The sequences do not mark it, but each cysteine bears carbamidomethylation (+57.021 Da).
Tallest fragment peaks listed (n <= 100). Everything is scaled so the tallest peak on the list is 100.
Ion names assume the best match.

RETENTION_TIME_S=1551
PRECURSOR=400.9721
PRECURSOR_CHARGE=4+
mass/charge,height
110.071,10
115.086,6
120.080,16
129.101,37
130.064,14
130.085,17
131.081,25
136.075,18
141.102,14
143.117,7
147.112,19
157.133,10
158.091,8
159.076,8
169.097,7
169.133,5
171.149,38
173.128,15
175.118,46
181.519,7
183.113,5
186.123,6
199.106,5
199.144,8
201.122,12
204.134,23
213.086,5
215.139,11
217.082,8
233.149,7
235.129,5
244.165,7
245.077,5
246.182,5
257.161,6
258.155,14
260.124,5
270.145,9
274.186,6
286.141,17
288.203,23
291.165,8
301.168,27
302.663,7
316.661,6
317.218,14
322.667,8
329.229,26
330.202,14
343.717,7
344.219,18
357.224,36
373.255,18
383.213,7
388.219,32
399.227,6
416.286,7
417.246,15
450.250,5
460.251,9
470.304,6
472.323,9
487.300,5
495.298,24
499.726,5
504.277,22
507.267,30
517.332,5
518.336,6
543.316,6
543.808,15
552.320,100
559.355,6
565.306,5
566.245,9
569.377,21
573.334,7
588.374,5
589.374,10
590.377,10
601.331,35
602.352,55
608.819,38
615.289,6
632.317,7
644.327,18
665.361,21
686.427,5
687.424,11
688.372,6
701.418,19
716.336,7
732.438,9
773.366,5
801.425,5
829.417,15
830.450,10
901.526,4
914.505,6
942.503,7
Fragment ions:
y11(2+) 608.819
y1-H2O 129.101
y4 388.219
y2 204.134
y12(2+) 665.361
y1 147.112
y1-NH3 130.085
a2 173.128
b2 201.122
y3 291.165
a3 244.165
y2-H2O 186.123
b2-H2O 183.113
y10(2+) 565.306
Candidates, best first: {"ISALSNDRDKLPSGK": "probable"}
Chemical formula: C67H117N21O24
Calculated mass: 1599.8580 Da
Share of listed intensity explained: 18%
Cleavages seen: 8 of 14
Observed mass: 1599.859 Da
Order taken from the database: I1-S2, N6-L11
Probably co-isolated: VVGEVLGK/2 at m/z 400.75, with b2 199.144, y3 317.218, y4 416.286, y6 602.352, y7 701.418

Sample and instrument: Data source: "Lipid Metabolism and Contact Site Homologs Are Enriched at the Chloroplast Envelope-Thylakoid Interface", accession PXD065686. The sample material stems from Lathyrus oleraceus. Experimental condition: material: chloroplast membrane fraction; extract: sucrose gradient membrane fraction, in-gel tryptic digest. The proteins were cleaved with trypsin. Which instrument? Orbitrap Eclipse.